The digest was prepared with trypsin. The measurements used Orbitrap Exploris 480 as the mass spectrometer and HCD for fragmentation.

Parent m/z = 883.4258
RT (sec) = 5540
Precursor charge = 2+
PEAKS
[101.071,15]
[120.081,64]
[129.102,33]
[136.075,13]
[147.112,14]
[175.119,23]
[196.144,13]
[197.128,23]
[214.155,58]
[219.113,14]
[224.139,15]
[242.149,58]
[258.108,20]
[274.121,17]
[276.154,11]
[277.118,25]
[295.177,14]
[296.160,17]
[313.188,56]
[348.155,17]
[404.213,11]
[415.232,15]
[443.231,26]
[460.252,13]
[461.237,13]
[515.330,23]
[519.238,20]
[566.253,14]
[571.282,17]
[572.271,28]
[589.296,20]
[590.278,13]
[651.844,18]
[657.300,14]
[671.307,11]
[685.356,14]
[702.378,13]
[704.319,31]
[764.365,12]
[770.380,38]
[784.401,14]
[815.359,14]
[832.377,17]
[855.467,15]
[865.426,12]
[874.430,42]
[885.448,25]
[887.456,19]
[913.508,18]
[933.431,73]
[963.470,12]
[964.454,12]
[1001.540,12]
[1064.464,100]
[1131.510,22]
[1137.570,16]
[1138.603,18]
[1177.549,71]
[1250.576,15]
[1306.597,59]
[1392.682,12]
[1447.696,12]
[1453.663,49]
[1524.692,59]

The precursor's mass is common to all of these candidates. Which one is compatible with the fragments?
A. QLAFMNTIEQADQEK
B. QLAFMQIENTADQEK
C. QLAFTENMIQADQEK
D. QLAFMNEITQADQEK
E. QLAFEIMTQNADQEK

The peptide is QLAFEIMTQNADQEK (E). In terms of matched b and y ions, the counts are 11 for A, 11 for B, 11 for C, 11 for D and 18 for E.

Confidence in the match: 0.99
Explained peaks:
m/z 147.112: y1+
m/z 276.154: y2+
m/z 404.213: y3+
m/z 519.238: y4+
m/z 590.278: y5+
m/z 704.319: y6+
m/z 832.377: y7+
m/z 933.431: y8+
m/z 1064.464: y9+
m/z 1177.549: y10+
m/z 1306.597: y11+
m/z 1453.663: y12+
m/z 1524.692: y13+
m/z 242.149: b2+
m/z 313.188: b3+
m/z 460.252: b4+
m/z 589.296: b5+
m/z 702.378: b6+
m/z 129.102: y1-H2O+
m/z 815.359: y7-NH3+
m/z 224.139: b2-H2O+
m/z 295.177: b3-H2O+
m/z 296.160: b3-NH3+
m/z 443.231: b4-NH3+
m/z 571.282: b5-H2O+
m/z 572.271: b5-NH3+
m/z 685.356: b6-NH3+
m/z 101.071: a1+
m/z 214.155: a2+
m/z 874.430: parent-H2O++
m/z 219.113: int. AF
m/z 258.108: int. QE
m/z 277.118: int. FE
m/z 348.155: int. AFE
m/z 461.237: int. LAFE
m/z 120.081: imm F